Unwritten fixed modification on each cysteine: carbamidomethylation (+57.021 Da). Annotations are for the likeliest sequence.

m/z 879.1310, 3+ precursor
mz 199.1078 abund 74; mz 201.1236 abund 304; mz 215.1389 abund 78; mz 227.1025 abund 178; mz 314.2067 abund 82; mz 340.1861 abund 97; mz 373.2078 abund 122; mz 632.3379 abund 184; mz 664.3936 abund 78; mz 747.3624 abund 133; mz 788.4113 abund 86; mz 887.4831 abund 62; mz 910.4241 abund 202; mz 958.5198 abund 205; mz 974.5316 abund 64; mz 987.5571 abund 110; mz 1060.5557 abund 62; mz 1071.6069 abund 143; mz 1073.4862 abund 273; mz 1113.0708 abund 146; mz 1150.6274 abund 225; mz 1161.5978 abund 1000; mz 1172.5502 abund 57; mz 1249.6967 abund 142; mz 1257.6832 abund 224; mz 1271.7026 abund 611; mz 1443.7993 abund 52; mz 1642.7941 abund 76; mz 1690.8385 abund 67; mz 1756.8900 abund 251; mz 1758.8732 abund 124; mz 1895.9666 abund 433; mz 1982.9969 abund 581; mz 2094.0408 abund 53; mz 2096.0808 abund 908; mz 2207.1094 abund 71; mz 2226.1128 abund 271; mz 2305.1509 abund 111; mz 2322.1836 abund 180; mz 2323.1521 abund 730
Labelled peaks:
- 199.1078: int(PE-CO)
- 201.1236: b2+
- 215.1389: int(TI)
- 227.1025: int(PE)
- 314.2067: b3+
- 340.1861: int(LPE)
- 632.3379: y5+
- 747.3624: y6+
- 910.4241: y7+
- 1073.4862: y8+
- 1113.0708: y18++
- 1161.5978: y19++
- 1172.5502: y9+
- 1642.7941: y13+
- 1895.9666: y15+
- 1982.9969: y16+
- 2096.0808: y17+
- 2207.1094: y18-H2O+
- 2305.1509: y19-NH3+
- 2322.1836: y19+
Plausible peptides:
  SLLPELSPRPPIYVYYDNTIER (confidence 99%)
Elemental formula: C122H187N29O36
Error: +0.7 ppm
Explained intensity: 58%
Cleavages seen: 12 of 21
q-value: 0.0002
Source protein: Uncharacterized protein (SMACR_07792, A0A8S8ZM22)

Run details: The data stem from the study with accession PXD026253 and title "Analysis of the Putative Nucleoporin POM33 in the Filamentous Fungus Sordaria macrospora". Origin (species): Sordaria macrospora. The digest was prepared with trypsin. The measurements were made on Q Exactive HF. Fragments with a clear isotope pattern were recalculated as singly charged ions.